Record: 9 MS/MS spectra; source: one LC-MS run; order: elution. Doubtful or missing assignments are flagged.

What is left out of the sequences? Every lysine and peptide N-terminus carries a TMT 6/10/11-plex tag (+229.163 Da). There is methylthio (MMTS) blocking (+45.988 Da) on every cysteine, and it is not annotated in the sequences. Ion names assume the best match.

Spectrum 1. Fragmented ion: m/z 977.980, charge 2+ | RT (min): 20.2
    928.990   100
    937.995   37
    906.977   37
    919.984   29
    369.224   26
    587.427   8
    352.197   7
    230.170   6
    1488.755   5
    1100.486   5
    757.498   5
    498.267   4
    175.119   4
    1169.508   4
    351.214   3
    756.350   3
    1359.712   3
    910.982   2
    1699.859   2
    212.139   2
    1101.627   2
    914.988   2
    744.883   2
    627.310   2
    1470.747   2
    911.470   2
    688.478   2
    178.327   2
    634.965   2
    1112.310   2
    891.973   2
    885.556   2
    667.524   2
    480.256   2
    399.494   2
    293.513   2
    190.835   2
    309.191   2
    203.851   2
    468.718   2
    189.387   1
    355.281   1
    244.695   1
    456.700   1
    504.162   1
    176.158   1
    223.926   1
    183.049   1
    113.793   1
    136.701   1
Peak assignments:
175.119 y1 +R
369.224 y3 +PP
498.267 y4 +E
627.310 y5 +E
756.350 y6 +E
1100.486 y9 +QSE
587.427 b1 +K
688.478 b2 +T
351.214 y3-H2O
352.197 y3-NH3
480.256 y4-H2O
1169.508 y10-H3PO4
757.498 b3-H3PO4
885.556 b4-H3PO4
1101.627 b6-H3PO4
1359.712 b8-H3PO4
1488.755 b9-H3PO4
744.883 b9-H3PO4(2+)
928.990 parent-H3PO4(2+)
230.170 whole tag
Proposed sequence: KTS(+79.97)QSEEEEPPR 0.98
Mods: phosphorylation on S3
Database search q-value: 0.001

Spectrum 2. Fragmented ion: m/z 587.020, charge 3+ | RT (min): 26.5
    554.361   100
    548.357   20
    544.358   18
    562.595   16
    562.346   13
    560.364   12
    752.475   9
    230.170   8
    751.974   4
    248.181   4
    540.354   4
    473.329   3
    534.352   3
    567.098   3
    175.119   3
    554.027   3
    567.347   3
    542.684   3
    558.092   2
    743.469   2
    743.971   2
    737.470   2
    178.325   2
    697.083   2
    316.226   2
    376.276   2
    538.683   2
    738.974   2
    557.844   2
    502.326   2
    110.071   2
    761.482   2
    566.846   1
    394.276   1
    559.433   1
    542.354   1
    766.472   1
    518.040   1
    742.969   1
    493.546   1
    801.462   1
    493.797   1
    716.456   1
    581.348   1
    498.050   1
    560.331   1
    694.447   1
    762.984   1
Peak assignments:
175.119 y1 +R
316.226 y3(2+) +KV
394.276 b3(2+) +KLS
694.447 b7-H3PO4(2+)
743.971 b8-H3PO4(2+)
559.433 a1
554.361 parent-H3PO4(3+)
581.348 parent-NH3(3+)
230.170 whole tag
Proposed sequence: KLSSSS(+79.97)KVR 0.35 / KLSSS(+79.97)SKVR 0.30 / KLSS(+79.97)SSKVR 0.30

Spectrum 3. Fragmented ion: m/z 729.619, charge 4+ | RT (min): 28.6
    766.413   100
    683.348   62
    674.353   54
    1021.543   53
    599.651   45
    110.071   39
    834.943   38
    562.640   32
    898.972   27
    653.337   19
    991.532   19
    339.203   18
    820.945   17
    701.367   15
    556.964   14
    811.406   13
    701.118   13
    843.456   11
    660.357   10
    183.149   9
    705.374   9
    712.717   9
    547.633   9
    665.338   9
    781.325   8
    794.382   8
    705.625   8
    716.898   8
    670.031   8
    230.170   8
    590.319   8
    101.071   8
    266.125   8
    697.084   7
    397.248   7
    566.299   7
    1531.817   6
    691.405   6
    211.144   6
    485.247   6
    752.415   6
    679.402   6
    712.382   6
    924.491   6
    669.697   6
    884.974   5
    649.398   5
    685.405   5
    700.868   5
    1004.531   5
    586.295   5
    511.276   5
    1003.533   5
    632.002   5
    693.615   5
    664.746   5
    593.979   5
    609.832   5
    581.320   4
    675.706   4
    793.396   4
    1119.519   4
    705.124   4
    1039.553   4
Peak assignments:
781.325 y7
1119.519 y10 +PLQ
581.320 b8(2+)
609.832 b9(2+) +G
674.353 b10(2+) +E
1531.817 b12 +IA
766.413 b12(2+)
511.276 b12(3+)
834.943 b13(2+) +H
556.964 b13(3+)
898.972 b14(2+) +Q
599.651 b14(3+)
632.002 b15(3+) +P
669.697 b16(3+) +L
712.382 b17(3+) +Q
485.247 y5-H3PO4
586.295 y6-H3PO4
683.348 y7-H3PO4
811.406 y8-H3PO4
924.491 y9-H3PO4
1021.543 y10-H3PO4
705.124 parent-H3PO4(4+)
183.149 PL-CO internal
211.144 PL internal
266.125 HQ internal
339.203 QPL internal
101.071 immonium Q
110.071 immonium H
230.170 whole tag
670.031 b16(3+) iso1
705.374 parent-H3PO4(4+) iso1
705.625 parent-H3PO4(4+) iso2
712.717 b17(3+) iso1
Proposed sequence: QGHREPVQGEIAHQPLQPTGPS(+79.97)SR 0.50 / QGHREPVQGEIAHQPLQPTGPSS(+79.97)R 0.35 / something else 0.15

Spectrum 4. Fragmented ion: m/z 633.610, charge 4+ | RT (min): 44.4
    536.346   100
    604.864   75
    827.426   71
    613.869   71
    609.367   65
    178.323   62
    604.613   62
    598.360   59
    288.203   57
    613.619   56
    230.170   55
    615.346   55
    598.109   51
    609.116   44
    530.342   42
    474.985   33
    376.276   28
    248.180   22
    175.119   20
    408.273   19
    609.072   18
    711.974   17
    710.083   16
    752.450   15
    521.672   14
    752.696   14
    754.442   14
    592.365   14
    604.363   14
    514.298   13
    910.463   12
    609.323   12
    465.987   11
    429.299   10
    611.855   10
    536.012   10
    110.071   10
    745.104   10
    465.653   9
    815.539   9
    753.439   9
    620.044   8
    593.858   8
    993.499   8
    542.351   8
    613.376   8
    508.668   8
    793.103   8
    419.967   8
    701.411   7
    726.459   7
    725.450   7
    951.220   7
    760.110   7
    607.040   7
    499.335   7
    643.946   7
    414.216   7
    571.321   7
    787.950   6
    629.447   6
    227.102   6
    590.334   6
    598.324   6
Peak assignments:
175.119 y1 +R
288.203 y2 +I
514.298 y4 +PE
615.346 y5 +T
827.426 y7 +PD
414.216 y7(2+)
815.539 b3 +LKD
408.273 b3(2+)
429.299 b5(3+) +KI
711.974 b6(2+) +H
474.985 b6(3+)
508.668 b7(3+) +T
598.324 y5-NH3
910.463 y8-H3PO4
609.116 parent-H3PO4(4+)
110.071 immonium H
230.170 whole tag
609.367 parent-H3PO4(4+) iso1
Proposed sequence: LKDKIHTT(+79.97)PDTPEIR 0.95
Mods: phosphorylation on T8

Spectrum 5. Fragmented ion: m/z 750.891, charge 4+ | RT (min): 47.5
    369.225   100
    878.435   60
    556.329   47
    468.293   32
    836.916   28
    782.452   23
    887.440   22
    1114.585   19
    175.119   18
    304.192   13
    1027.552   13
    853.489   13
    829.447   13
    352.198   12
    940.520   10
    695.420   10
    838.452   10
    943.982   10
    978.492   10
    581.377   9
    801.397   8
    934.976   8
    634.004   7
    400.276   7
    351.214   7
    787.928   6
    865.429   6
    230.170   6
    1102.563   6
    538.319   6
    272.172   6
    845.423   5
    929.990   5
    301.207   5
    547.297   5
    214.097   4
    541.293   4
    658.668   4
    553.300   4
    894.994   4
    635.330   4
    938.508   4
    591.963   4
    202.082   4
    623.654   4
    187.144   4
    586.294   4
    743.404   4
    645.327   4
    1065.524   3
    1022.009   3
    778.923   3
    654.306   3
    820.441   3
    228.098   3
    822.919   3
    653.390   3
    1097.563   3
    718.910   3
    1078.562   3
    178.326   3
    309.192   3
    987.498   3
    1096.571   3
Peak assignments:
175.119 y1 +R
272.172 y2 +P
369.225 y3 +P
468.293 y4 +V
581.377 y5 +I
695.420 y6 +N
782.452 y7 +S
853.489 y8 +A
940.520 y9 +S
1027.552 y10 +S
1114.585 y11 +S
301.207 b1 +A
400.276 b2 +V
654.306 b4 +SS(+79.97)
645.327 b10(2+)
801.397 b14(2+)
836.916 b15(2+) +A
887.440 b16(2+) +T
943.982 b17(2+) +I
987.498 b18(2+) +S
351.214 y3-H2O
352.198 y3-NH3
1096.571 y11-H2O
1097.563 y11-NH3
556.329 b4-H3PO4
938.508 b8-H3PO4
787.928 b15-H3PO4(2+)
838.452 b16-H3PO4(2+)
878.435 b16-H2O(2+)
894.994 b17-H3PO4(2+)
934.976 b17-H2O(2+)
978.492 b18-H2O(2+)
1022.009 b19-H2O(2+)
1065.524 b20-H2O(2+)
202.082 SN internal
230.170 whole tag
Proposed sequence: AVSS(+79.97)PPTSPRPGSAATISSSASNIVPPR 0.80 / AVS(+79.97)SPPTSPRPGSAATISSSASNIVPPR 0.20

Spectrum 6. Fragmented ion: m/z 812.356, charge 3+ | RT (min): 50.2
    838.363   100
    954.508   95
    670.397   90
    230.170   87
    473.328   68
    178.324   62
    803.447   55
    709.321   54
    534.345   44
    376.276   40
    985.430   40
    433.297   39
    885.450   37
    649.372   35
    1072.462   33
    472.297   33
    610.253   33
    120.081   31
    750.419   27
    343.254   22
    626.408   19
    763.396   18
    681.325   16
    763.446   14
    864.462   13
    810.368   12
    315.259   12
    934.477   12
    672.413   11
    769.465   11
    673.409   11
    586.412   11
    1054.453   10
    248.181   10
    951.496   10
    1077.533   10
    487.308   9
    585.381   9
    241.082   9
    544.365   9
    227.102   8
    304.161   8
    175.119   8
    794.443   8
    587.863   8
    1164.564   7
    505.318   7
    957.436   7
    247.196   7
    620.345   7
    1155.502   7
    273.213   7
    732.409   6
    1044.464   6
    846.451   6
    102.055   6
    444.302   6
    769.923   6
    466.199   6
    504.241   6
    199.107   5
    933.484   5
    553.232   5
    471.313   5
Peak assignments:
376.276 y1 +K
433.297 y2 +G
534.345 y3 +T
649.372 y4 +D
750.419 y5 +T
864.462 y6 +N
951.496 y7 +S
466.199 b2 +SC
553.232 b3 +S
610.253 b4 +G
709.321 b5 +V
838.363 b6 +E
985.430 b7 +F
1072.462 b8 +S
732.409 y5-H2O
846.451 y6-H2O
933.484 y7-H2O
1077.533 y9-H3PO4
1164.564 y10-H3PO4
1054.453 b8-H2O
1155.502 b9-H2O
681.325 a5
810.368 a6
957.436 a7
1044.464 a8
102.055 immonium E
120.081 immonium F
230.170 whole tag
Proposed sequence: SCSGVEFSTSGS(+79.97)SNTDTGK 0.40 / SCSGVEFSTS(+79.97)GSSNTDTGK 0.30 / SCSGVEFSTSGSS(+79.97)NTDTGK 0.20 / SCSGVEFST(+79.97)SGSSNTDTGK 0.05

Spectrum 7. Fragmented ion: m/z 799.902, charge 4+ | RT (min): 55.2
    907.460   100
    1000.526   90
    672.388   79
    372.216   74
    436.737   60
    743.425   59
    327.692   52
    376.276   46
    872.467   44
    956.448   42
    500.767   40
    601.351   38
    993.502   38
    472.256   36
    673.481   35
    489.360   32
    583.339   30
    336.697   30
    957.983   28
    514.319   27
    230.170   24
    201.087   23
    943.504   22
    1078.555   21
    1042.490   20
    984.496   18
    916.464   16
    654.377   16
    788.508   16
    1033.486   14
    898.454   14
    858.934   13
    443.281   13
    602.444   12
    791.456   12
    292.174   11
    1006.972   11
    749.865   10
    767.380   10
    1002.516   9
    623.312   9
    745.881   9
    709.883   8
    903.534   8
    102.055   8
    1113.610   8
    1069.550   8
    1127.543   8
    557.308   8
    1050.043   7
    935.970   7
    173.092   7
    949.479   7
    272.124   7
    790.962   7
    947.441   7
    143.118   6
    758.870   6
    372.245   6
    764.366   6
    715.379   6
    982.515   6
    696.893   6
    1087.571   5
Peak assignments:
376.276 y1 +K
489.360 y2 +L
602.444 y3 +L
673.481 y4 +A
788.508 y5 +D
903.534 y6 +D
764.366 y11(2+)
956.448 y15(2+)
1006.972 y16(2+) +T
1042.490 y17(2+) +A
1127.543 y19(2+) +GI
372.245 b2 +AA
443.281 b3 +A
514.319 b4 +A
601.351 b5 +S
672.388 b6 +A
743.425 b7 +A
872.467 b8 +E
943.504 b9 +A
1000.526 b10 +G
1113.610 b11 +I
715.379 y11-H3PO4(2+)
858.934 y14-H3PO4(2+)
907.460 y15-H3PO4(2+)
947.441 y15-H2O(2+)
957.983 y16-H3PO4(2+)
993.502 y17-H3PO4(2+)
1033.486 y17-H2O(2+)
1050.043 y18-H3PO4(2+)
1078.555 y19-H3PO4(2+)
583.339 b5-H2O
654.377 b6-H2O
982.515 b10-H2O
173.092 AT internal
201.087 AE internal
272.124 AAE internal
102.055 immonium E
230.170 whole tag
Proposed sequence: AAAASAAEAGIATPGTEGERDS(+79.97)DDALLK 0.98
Mods: phosphorylation on S22
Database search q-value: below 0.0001

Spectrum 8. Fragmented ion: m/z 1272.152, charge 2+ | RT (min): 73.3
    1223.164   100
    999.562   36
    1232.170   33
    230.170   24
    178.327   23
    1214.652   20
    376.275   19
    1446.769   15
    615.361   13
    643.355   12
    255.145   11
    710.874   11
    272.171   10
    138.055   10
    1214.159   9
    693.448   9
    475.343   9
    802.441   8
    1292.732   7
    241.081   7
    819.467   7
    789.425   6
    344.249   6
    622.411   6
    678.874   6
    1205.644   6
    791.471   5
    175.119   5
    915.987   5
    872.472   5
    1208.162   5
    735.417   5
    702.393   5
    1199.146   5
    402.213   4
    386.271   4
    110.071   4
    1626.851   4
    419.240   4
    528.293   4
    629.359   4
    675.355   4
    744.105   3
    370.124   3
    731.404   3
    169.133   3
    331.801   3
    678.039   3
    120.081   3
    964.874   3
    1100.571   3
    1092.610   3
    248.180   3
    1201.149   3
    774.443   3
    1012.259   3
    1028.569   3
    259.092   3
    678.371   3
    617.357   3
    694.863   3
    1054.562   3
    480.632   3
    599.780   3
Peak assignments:
175.119 y1 +R
272.171 y2 +P
419.240 y3 +F
615.361 y5 +PV
702.393 y6 +S
789.425 y7 +S
999.562 y9 +PL
386.271 b1 +R
819.467 b6
255.145 y2-NH3
402.213 y3-NH3
1626.851 y16-H3PO4
617.357 b3-NH3
731.404 b5-NH3
802.441 b6-NH3
1446.769 b13-H3PO4
872.472 b16-H3PO4(2+)
915.987 b17-H3PO4(2+)
791.471 a6
1223.164 parent-H3PO4(2+)
120.081 immonium F
230.170 whole tag
Proposed sequence: RTFGGAPGFSLGS(+79.97)PLSSPVFPR 0.85 / RTFGGAPGFS(+79.97)LGSPLSSPVFPR 0.05
Mods: phosphorylation on S13

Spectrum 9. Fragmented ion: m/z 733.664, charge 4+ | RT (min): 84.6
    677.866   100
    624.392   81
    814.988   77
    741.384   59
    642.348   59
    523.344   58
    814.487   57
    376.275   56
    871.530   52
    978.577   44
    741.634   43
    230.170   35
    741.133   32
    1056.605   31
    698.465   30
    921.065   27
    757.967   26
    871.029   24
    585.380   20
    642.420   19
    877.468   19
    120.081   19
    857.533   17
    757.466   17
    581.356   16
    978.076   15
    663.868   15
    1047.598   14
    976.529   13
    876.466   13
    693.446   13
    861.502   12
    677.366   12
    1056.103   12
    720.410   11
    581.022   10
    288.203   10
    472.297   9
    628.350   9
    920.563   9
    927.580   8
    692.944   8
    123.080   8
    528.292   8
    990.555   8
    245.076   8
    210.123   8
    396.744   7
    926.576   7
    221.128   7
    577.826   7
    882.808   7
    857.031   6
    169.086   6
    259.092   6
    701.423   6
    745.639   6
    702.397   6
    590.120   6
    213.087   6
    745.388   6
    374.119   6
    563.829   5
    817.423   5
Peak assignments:
376.275 y1 +K
523.344 y2 +F
624.392 y3 +T
745.388 y15(3+)
472.297 b2 +LE
585.380 b3 +L
698.465 b4 +L
926.576 b6 +ID
642.420 b7(2+) +K
692.944 b8(2+) +T
757.466 b9(2+) +E
814.487 b10(2+) +N
871.029 b11(2+) +L
920.563 b12(2+) +V
978.076 b13(2+) +D
396.744 y5-H3PO4(2+)
1056.103 b15-H3PO4(2+)
702.397 KTEN internal
120.081 immonium F
230.170 whole tag
693.446 b8(2+) iso1
757.967 b9(2+) iso1
814.988 b10(2+) iso1
Proposed sequence: LELLIDKTENLVDSS(+79.97)VTFK 0.70 / LELLIDKTENLVDS(+79.97)SVTFK 0.30

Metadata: The biological source of the sample is Mus musculus. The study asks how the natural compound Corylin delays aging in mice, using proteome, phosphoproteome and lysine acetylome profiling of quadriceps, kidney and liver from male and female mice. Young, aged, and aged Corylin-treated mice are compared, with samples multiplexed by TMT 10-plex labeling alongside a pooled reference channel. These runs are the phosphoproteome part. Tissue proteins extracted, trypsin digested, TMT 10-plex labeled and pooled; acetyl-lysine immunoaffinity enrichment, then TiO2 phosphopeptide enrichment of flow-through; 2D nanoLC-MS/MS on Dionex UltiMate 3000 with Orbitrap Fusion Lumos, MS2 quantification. The sample: strain: C57BL/6J; material: quadriceps muscle; extract: TiO2 phosphopeptide enrichment (acetyl-lysine flow-through); sex: male; mixed groups: young, aged, aged + Corylin, pooled reference. Protease used: trypsin. Note that the instrument was Orbitrap Fusion Lumos.